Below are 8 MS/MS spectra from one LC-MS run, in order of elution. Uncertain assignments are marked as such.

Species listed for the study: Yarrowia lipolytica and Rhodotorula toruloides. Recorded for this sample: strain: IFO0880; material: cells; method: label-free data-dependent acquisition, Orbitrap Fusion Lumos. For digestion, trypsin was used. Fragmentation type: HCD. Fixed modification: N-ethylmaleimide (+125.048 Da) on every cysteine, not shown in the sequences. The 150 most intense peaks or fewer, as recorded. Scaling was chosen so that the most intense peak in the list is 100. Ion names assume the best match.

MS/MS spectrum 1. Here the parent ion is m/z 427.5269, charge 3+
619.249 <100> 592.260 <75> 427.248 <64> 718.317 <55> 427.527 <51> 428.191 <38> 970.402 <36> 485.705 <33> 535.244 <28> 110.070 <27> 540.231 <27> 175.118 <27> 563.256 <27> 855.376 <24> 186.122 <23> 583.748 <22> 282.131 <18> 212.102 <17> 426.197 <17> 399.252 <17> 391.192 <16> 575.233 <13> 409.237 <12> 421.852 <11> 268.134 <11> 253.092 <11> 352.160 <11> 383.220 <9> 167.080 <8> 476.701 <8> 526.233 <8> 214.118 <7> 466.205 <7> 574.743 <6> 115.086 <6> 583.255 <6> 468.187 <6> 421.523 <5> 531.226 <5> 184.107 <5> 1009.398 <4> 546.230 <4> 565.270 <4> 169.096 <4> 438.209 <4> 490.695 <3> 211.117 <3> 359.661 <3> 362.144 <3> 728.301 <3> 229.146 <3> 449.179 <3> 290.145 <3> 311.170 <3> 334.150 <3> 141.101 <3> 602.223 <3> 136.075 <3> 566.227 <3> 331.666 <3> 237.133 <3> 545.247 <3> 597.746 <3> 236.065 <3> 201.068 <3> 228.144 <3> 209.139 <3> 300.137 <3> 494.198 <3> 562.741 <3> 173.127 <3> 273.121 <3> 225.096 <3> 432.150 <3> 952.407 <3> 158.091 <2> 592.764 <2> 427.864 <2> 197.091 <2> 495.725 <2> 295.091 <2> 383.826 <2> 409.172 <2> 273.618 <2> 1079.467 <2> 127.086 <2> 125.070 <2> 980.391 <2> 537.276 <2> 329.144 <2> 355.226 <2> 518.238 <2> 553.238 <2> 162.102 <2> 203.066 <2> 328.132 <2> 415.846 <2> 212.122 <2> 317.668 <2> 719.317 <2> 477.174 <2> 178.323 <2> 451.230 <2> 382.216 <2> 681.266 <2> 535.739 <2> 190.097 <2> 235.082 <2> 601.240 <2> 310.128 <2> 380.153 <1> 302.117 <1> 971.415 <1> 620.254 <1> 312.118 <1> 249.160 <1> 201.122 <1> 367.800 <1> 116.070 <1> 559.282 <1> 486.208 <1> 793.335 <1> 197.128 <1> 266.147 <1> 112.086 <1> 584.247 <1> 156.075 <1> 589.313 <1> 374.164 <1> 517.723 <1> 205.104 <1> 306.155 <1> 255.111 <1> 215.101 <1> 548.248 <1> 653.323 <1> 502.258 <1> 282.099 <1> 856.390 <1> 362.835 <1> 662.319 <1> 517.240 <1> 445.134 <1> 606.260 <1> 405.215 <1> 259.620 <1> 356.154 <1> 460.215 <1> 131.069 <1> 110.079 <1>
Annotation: y4 619.249 | y9 2+ 592.260 | y5 718.317 | prec 3+ 427.527 | y7 970.402 | y7 2+ 485.705 | y8 2+ 535.244 | Imm-H 110.070 | y1 175.118 | b5 563.256 | y6 855.376 | internal NV-CO 186.122 | y9-NH3 2+ 583.748 | b5 2+ 282.131 | b2 212.102 | y3 391.192 | prec-NH3 3+ 421.852 | internal DH 253.092 | internal VDH 352.160 | y7-H2O 2+ 476.701 | y8-H2O 2+ 526.233 | internal NV 214.118 | internal NVDH 466.205 | y9-H2O 2+ 583.255 | prec-H2O 3+ 421.523 | a2 184.107 | b5-NH3 546.230 | y5 2+ 359.661 | y2 290.145 | b3 311.170 | y4-NH3 602.223 | b6 2+ 331.666 | internal HV 237.133 | b5-H2O 545.247 | internal HV-CO 209.139 | internal VC-CO 300.137 | y2-NH3 273.121 | internal DH-CO 225.096 | y1-NH3 158.091 | y9 2+ isotope 592.764 | prec 3+ isotope 427.864 | b4-NH3 409.172 | b5-NH3 2+ 273.618 | internal NVD 329.144 | internal VC 328.132 | y5 isotope 719.317 | internal VDHV 451.230 | y4-H2O 601.240 | y4 2+ 310.128 | y4 isotope 620.254 | y7 2+ isotope 486.208 | Imm-R-NH3 112.086 | y9-NH3 2+ isotope 584.247 | y3-NH3 374.164 | internal VD 215.101 | b6 662.319
Sequence: PNVDHVCTDR
P(correct): 99%
Modifications: only the fixed ones | Matched intensity: 65% | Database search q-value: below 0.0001 | Residues whose order the peaks leave open: none

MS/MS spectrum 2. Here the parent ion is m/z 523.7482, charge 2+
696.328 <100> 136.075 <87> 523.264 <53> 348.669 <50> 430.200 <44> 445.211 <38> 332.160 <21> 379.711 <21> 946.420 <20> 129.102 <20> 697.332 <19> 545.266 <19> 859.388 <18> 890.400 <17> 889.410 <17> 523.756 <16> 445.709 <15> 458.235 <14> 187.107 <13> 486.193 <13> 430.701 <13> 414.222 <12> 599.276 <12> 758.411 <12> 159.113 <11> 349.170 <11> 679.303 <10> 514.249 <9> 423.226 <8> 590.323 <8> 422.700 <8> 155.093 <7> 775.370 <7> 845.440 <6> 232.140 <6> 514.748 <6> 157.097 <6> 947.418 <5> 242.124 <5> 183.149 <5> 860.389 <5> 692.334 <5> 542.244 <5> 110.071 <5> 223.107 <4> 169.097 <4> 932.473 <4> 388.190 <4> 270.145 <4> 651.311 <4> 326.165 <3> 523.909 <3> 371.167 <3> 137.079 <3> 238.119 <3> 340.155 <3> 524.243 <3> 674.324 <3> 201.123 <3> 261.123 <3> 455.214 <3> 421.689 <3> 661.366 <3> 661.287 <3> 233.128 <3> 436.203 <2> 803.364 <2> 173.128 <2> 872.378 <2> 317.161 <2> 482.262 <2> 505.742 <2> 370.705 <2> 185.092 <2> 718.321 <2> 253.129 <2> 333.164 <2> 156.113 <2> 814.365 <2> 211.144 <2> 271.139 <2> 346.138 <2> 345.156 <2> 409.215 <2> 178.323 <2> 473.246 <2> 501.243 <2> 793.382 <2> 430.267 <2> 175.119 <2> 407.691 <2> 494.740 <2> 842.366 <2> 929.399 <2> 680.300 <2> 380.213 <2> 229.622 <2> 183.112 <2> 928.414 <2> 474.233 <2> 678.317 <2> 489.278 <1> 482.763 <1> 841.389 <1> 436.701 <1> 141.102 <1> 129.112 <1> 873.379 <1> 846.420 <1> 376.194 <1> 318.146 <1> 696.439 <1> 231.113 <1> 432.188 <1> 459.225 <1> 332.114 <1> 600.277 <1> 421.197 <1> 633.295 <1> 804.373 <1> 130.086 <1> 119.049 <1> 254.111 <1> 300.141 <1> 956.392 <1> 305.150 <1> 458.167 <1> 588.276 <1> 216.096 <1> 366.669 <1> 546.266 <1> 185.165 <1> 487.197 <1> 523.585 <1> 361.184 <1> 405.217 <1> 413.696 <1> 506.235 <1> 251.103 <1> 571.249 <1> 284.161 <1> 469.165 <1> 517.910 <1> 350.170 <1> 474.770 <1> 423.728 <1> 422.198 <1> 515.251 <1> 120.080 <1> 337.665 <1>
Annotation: a2 129.102 | y5 545.266 | y8 890.400 | y4 458.235 | y7-H2O 775.370 | y2 232.140 | b2 157.097 | y6 692.334 | y7-H2O 2+ 388.190 | y6-H2O 674.324 | b9 872.378 | y7 793.382 | y1 175.119 | Imm-R 129.112 | b9 isotope 873.379 | b3 254.111 | y5 isotope 546.266 | y3 361.184 | b6-H2O 571.249 | Imm-F 120.080 | y6-H2O 2+ 337.665
Sequence: GVN(-nh3)TFSPEGR
P(correct): 40%

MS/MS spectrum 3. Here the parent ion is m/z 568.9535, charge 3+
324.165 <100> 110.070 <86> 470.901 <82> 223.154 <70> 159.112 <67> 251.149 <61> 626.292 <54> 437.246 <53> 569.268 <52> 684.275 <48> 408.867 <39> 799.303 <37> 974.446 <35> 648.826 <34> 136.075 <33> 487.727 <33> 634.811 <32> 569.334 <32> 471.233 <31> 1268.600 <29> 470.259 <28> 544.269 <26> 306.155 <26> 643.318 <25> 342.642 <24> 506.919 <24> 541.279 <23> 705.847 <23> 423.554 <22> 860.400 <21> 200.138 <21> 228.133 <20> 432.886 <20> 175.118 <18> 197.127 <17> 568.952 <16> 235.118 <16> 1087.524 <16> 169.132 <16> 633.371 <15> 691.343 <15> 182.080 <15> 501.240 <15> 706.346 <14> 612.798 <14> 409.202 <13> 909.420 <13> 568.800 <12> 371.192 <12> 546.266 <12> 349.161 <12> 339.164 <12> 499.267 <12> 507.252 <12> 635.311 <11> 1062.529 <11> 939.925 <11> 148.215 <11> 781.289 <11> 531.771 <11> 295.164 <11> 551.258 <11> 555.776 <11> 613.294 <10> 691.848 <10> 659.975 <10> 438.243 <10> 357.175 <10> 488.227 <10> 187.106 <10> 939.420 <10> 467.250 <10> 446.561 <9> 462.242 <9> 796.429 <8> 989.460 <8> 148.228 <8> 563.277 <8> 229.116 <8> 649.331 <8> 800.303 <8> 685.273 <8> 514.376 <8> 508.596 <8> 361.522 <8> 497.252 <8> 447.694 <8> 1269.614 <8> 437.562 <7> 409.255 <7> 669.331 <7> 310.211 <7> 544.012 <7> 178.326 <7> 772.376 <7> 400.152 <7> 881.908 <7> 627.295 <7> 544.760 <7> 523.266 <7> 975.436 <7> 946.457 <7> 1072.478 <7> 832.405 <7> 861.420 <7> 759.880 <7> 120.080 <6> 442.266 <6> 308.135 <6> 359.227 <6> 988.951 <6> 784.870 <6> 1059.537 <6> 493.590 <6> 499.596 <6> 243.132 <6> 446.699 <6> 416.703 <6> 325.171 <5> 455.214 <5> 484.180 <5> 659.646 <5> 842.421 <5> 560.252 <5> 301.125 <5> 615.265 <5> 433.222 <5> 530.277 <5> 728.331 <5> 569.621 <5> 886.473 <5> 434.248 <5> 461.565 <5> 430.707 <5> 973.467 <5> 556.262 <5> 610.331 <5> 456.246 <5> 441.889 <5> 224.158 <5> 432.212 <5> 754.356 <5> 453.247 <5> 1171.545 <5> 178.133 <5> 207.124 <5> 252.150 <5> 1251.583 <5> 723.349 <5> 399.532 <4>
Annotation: b3 324.165 | Imm-H 110.070 | a2 159.112 | y5-NH3 626.292 | b4 437.246 | b11 2+ 648.826 | Imm-Y 136.075 | y10 2+ 634.811 | y10 1268.600 | b3-H2O 306.155 | y5 643.318 | y12 3+ 506.919 | b12 2+ 705.847 | prec 3+ 568.952 | b6 633.371 | y11 2+ 691.343 | y1 182.080 | b12 2+ isotope 706.346 | y7 909.420 | y4 546.266 | internal PHN 349.161 | y12 3+ isotope 507.252 | y10 2+ isotope 635.311 | b9 1062.529 | b9 2+ 531.771 | y2 295.164 | y11 2+ isotope 691.848 | b2 187.106 | b8 2+ 467.250 | internal PHNL 462.242 | b7 796.429 | prec-NH3 3+ 563.277 | b11 2+ isotope 649.331 | internal PVYH 497.252 | y10 isotope 1269.614 | a4 409.255 | internal IPV 310.211 | y5-NH3 isotope 627.295 | y8 1072.478 | y12 2+ 759.880 | y7-NH3 2+ 446.699 | b3 isotope 325.171 | y7 2+ 455.214 | y6-H2O 754.356 | y9 1171.545 | y10-NH3 1251.583 | internal PVYHEP 723.349
Sequence: SVHIPVYHEPHNLY
P(correct): 99%
Modifications: none | Matched intensity: 40% | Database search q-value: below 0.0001 | Residues whose order the peaks leave open: S1-V2

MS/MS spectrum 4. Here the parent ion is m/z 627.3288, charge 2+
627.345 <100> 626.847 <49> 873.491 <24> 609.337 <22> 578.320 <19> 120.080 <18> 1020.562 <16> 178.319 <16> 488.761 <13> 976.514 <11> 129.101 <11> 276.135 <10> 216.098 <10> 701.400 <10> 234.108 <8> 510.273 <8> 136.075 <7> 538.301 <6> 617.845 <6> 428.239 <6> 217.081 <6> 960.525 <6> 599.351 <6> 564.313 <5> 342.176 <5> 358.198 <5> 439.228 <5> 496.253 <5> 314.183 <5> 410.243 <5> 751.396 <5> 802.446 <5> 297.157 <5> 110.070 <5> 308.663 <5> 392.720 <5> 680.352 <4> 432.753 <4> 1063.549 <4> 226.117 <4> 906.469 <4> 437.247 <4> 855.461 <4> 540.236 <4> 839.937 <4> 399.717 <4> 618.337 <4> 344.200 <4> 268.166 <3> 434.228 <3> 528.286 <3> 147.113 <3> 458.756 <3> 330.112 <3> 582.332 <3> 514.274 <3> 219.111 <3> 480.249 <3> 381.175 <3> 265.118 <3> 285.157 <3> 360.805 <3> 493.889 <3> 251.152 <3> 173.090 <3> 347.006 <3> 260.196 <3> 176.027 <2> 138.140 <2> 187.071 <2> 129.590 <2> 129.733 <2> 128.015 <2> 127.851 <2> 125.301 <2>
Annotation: b8 873.491 | Imm-F 120.080 | b9 1020.562 | y2-H2O 216.098 | b6 701.400 | y2 234.108 | Imm-Y 136.075 | b8-H2O 2+ 428.239 | y2-NH3 217.081 | internal PQAI 410.243 | b7 802.446 | internal PQA 297.157 | b7-H2O 2+ 392.720 | b8 2+ 437.247 | b8-H2O 855.461 | prec-H2O 2+ 618.337 | y3 381.175
Sequence: KYPQAITAFQS
P(correct): 60%

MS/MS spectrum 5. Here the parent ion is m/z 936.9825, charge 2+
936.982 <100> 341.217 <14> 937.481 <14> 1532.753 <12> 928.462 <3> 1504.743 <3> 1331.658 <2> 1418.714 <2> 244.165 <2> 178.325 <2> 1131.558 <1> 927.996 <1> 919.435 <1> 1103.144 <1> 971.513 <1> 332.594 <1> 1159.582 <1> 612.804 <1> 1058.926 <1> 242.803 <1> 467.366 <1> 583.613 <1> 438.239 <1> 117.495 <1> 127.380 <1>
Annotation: prec 2+ 936.982 | y3 341.217 | prec 2+ isotope 937.481 | b14 1532.753 | prec-NH3 2+ 928.462 | a14 1504.743 | b12 1331.658 | b13 1418.714 | y2 244.165 | prec-H2O 2+ 927.996 | b8 971.513 | b10 1159.582 | y4-NH3 438.239
Sequence: GWVRPFVESTTASNPPK
P(correct): 90%
Modifications: none | Matched intensity: 93% | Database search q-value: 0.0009 | Residues whose order the peaks leave open: G1-E8, S9-T10, T11-A12, P16-K17

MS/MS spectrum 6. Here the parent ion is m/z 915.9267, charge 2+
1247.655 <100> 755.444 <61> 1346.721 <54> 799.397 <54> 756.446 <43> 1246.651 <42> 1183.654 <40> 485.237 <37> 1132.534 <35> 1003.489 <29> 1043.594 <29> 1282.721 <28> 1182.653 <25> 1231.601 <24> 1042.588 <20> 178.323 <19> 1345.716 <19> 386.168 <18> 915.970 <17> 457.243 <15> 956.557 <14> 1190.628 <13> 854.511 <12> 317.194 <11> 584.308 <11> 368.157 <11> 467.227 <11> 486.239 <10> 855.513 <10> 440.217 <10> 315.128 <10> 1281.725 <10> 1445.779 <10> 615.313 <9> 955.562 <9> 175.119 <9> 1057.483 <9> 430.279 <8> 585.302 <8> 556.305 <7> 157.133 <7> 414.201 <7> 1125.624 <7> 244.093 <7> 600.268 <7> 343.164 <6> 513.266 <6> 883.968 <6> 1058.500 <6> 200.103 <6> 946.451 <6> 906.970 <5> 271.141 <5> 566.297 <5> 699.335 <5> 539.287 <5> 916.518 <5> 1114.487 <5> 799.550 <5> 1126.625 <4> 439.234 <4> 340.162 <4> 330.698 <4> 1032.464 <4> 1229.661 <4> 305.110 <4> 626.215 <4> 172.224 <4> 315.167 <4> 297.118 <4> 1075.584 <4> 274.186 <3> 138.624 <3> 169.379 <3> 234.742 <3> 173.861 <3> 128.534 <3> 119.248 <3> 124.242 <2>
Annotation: y7 799.397 | y10 1132.534 | y9 1003.489 | y11 1231.601 | y5 615.313 | y1 175.119 | a2 157.133 | b6 600.268 | b7 699.335 | b10 1032.464 | y2 274.186
Sequence: AIDN(deam)GQVEGFPSPDEVR
P(correct): 50%
Other contenders: AIDNGQ(deam)VEGFPSPDEVR (45%)
The doubt is over which residue is modified.

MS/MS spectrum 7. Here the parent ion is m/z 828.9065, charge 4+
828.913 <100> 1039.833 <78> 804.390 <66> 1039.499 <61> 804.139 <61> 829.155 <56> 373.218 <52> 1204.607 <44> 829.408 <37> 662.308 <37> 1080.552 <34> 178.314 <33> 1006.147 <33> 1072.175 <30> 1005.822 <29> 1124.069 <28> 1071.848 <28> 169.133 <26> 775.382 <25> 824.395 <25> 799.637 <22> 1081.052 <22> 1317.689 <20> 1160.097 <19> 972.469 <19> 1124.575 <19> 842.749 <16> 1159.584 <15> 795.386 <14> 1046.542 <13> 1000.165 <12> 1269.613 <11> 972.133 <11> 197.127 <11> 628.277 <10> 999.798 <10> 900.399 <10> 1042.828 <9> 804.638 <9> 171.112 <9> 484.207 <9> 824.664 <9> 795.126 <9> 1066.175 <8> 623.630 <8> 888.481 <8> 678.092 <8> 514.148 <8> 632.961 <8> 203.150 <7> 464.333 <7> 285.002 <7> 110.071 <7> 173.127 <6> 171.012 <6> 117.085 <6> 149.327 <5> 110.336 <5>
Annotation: y30 3+ isotope 1039.833 | y31 4+ isotope 804.390 | y30 3+ 1039.499 | y31 4+ 804.139 | y3 373.218 | y12 1204.607 | y6 662.308 | y20 2+ 1080.552 | y31 3+ isotope 1072.175 | y29 3+ 1005.822 | y21 2+ 1124.069 | y31 3+ 1071.848 | a2 169.133 | y7 775.382 | prec-H2O 4+ 824.395 | y20 2+ isotope 1081.052 | y13 1317.689 | y28 3+ isotope 972.469 | y21 2+ isotope 1124.575 | y24 3+ 842.749 | y22 2+ 1159.584 | y10 1046.542 | b25 2+ 1269.613 | y28 3+ 972.133 | b2 197.127 | b18 3+ 628.277 | y31 4+ 2nd isotope 804.638 | internal IG 171.112 | y8 888.481 | Imm-H 110.071
Sequence: VPTTSADDAHASPDQH(ox)VHLIGTGTLLSSDPTR
P(correct): 35%
Other contenders: VPTTSADDAHASPDQHVH(ox)LIGTGTLLSSDPTR (35%)
The doubt is over which residue is modified.

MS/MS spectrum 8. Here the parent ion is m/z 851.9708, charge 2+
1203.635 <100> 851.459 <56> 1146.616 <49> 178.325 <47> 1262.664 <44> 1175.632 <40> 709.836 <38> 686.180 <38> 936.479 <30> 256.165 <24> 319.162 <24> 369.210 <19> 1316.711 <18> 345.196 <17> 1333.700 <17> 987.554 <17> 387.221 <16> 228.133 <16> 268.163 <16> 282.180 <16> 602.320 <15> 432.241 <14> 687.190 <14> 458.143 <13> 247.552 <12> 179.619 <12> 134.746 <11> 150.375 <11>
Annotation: y12 1203.635 | y11 1146.616 | y9 936.479 | y3 319.162 | b4-H2O 369.210 | y13 1316.711 | b4 387.221 | b3-H2O 268.163 | y12 2+ 602.320 | y4 432.241
Sequence: ITATLGPLGSNFVLN(deam)GK
P(correct): 85%
Modifications: deamidation on N15 | Matched intensity: 40% | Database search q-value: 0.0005 | Residues whose order the peaks leave open: I1-T4, P7-L8, G9-V13, N15-K17